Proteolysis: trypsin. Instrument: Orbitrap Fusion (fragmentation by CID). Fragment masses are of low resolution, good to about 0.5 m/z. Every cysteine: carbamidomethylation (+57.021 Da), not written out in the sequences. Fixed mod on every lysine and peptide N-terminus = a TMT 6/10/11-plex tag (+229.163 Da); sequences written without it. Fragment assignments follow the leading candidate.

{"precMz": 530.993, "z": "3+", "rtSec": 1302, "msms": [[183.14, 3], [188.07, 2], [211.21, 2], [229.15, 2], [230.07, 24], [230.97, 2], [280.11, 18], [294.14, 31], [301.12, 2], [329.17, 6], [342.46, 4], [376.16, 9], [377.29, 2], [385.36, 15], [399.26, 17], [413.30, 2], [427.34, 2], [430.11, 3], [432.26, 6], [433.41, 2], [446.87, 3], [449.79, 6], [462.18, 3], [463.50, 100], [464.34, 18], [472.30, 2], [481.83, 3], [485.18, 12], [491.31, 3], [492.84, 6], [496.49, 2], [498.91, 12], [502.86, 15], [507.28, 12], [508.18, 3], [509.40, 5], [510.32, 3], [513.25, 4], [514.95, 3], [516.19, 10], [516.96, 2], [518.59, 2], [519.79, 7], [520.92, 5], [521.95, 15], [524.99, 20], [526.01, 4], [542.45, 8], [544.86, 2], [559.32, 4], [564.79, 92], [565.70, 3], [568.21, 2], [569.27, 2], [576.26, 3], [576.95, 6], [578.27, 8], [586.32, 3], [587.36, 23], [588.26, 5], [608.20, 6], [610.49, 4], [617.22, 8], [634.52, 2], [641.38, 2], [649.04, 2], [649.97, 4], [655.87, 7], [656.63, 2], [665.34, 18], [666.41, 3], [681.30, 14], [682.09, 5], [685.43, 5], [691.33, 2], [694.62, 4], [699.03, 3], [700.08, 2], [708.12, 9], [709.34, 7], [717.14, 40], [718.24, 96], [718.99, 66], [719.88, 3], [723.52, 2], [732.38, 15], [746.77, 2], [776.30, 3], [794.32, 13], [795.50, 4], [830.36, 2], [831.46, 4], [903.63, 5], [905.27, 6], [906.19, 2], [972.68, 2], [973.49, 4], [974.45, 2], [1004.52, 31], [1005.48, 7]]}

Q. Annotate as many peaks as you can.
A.
376.16,y1
578.27,y3
665.34,y4
794.32,y5
1004.52,y7
502.86,y7++
587.36,b1
294.14,b1++
399.26,b3++
507.28,b5++
564.79,b6++
463.50,b4++ or y2
524.99,precursor-H2O+++
377.29,y1 iso1
588.26,b1 iso1
795.50,y5 iso1
1005.48,y7 iso1

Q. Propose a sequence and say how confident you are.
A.
- KPIESDSK (prob. 0.99)

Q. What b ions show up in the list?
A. b1, b3, b5 and b6.

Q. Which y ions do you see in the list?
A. y1, y3, y4, y5 and y7.